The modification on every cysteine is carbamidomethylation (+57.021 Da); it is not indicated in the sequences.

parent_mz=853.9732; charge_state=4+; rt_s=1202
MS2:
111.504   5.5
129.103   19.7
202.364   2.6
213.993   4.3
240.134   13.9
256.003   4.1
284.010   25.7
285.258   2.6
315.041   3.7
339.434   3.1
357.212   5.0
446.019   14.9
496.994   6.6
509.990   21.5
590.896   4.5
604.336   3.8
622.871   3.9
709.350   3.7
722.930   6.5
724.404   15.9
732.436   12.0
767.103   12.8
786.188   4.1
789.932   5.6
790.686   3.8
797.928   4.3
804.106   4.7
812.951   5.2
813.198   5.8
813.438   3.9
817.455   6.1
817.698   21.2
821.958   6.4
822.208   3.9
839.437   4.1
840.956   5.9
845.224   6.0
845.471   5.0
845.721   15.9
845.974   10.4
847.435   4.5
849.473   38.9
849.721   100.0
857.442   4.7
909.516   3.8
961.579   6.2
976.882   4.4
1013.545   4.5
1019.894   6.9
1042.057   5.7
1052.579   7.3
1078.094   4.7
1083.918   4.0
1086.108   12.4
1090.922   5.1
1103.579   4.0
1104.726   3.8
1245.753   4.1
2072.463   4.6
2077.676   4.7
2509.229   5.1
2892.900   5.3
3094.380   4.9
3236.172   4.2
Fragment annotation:
129.103,y1-H2O
240.134,b2-H2O
357.212,b3
604.336,y5
622.871,y11++
722.930,y13++
724.404,y19+++
732.436,y6
767.103,y20+++
789.932,b13-H2O++
839.437,b7-H2O
847.435,b14-H2O++
849.473,precursor-H2O++++
849.721,precursor-NH3++++
857.442,b7
961.579,y8
1052.579,y27+++
1086.108,y19++
Suggested sequence: EKVEKQDKEKPEKDKEISPSVTKKNTNKK
Probability correct: 0.90
Alternatives: none found
Modifications: none
Molecular formula: C146H254N42O51
Calculated monoisotopic mass: 3411.8573 Da
Precursor error: +1.9 ppm
Neutral mass: 3411.864 Da

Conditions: Taxonomy: Homo sapiens. Enzyme: trypsin. MS/MS fragmentation: HCD.